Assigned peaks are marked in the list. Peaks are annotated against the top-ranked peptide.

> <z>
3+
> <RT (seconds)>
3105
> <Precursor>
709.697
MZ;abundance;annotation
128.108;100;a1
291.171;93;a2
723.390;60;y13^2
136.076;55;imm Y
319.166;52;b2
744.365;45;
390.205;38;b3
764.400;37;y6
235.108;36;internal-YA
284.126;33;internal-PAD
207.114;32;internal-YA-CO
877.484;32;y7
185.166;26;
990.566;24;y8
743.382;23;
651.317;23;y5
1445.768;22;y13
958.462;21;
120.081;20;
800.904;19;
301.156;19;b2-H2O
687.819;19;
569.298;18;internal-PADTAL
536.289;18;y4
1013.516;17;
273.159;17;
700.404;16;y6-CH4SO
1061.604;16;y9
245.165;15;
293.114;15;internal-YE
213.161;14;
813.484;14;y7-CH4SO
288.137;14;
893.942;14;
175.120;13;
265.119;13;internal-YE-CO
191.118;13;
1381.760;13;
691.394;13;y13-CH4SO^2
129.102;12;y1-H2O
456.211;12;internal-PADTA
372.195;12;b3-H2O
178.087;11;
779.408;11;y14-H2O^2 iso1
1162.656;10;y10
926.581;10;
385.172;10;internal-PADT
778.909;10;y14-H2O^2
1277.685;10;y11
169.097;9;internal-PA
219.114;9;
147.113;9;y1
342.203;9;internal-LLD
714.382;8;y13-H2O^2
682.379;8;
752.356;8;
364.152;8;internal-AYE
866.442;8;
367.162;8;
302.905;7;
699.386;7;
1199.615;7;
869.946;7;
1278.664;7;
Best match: [Acetyl]-LYAYEPADTALLLDNM[Oxidation]KK
How sure: good, 85%
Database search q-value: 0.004
Protein: Anterior gradient protein 2 homolog (AGR2, O95994)
Position in protein: 149-166
Organism: Homo sapiens
Order not fixed by the main ion series: L1-Y2, Y4-E5, P6-A7, N15-K17

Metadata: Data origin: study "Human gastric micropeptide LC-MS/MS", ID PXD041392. Species of origin: Homo sapiens. Digested with trypsin. Recorded with HCD fragmentation (instrument: Orbitrap Fusion Lumos).